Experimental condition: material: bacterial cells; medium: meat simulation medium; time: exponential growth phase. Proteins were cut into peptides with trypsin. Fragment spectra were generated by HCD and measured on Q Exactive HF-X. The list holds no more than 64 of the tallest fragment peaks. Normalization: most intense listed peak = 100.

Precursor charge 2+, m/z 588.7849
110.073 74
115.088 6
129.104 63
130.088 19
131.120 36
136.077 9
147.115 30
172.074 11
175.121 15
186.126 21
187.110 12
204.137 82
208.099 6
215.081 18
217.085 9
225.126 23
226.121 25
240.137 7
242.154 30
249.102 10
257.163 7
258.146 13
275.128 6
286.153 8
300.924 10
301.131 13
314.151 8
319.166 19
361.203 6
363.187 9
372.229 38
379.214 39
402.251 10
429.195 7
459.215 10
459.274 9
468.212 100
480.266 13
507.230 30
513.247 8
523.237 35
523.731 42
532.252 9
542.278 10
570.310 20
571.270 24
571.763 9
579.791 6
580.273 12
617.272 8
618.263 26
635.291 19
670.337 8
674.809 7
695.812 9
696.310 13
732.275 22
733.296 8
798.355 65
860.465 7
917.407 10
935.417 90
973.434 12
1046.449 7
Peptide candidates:
  IQHYQGMDGK | firm, 99%
Elemental formula: C50H77N15O16S
Matched intensity: 67%
Bonds covered: 7 of 9
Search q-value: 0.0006
Protein's organism: Carnobacterium maltaromaticum
Measured neutral mass: 1175.555 Da
What each peak is:
y8++ 468.212
y8 935.417
y2 204.137
imm(H) 110.073
y7 798.355
y1-H2O 129.104
y9-NH3++ 523.731
b3 379.214
y9-H2O++ 523.237
y1 147.115
b2 242.154
y5 507.230
y6-NH3 618.263
b2-NH3 225.126
y2-H2O 186.126
y3 319.166
y6 635.291
y1-NH3 130.088
precursor-NH3++ 580.273
b8 973.434
y2-NH3 187.110
y8-H2O 917.407
b4 542.278
imm(Y) 136.077
b5 670.337
internal QHY 429.195
y9-NH3 1046.449
b3-H2O 361.203